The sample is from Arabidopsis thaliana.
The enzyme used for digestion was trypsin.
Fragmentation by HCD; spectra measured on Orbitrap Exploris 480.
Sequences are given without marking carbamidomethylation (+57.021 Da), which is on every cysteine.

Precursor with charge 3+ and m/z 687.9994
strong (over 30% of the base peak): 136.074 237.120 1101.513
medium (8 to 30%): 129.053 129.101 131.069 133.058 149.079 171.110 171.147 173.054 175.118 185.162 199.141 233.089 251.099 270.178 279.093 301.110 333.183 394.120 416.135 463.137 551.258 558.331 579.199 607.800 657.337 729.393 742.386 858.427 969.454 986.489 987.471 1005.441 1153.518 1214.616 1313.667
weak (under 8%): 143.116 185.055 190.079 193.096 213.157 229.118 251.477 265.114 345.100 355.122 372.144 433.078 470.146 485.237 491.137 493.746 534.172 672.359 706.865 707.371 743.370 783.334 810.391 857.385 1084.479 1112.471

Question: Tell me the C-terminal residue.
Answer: Arginine [R].

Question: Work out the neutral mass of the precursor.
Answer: The value is 2060.976 Da, the product of (m/z − 1.00728) and 3.

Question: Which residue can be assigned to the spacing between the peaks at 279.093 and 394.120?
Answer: The difference is 115.027, which corresponds to aspartate (D), residue mass 115.027.

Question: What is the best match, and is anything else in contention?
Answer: {"YDDNAAVVIDQEGNPKGTR": 0.99}

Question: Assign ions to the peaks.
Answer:
136.074 imm(Y)
143.116 int AV-CO
171.110 int AV
171.147 int VV-CO
175.118 y_1
185.162 int VI-CO
199.141 int VV
213.157 int VI
251.099 a_2
270.178 int AVV
279.093 b_2
301.110 int DNA
333.183 y_3
345.100 int DDN
372.144 int DNAA
394.120 b_3
416.135 int DDNA
485.237 y_9-NH3++
491.137 b_4-NH3
493.746 y_9++
551.258 y_10++
558.331 y_5
579.199 b_5
607.800 y_11++
657.337 y_12++
672.359 y_6
706.865 y_13++
707.371 y_13++ 13C
729.393 y_7
742.386 y_14++
858.427 y_8
969.454 y_9-NH3
986.489 y_9
1084.479 y_10-NH3
1101.513 y_10
1214.616 y_11
1313.667 y_12

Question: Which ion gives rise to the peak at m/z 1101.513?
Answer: The ion y_10 gives the peak at m/z 1101.513; it corresponds to the last 10 residues (DQEGNPKGTR), charge 1+.

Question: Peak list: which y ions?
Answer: y1, y3, y5, y6, y7, y8, y9, y10, y11, y12, y13 and y14.

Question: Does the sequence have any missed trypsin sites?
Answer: missed=1; after K16.

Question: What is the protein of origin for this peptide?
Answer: Large ribosomal subunit protein uL14c (rpl14, P56792), residues 79 to 97.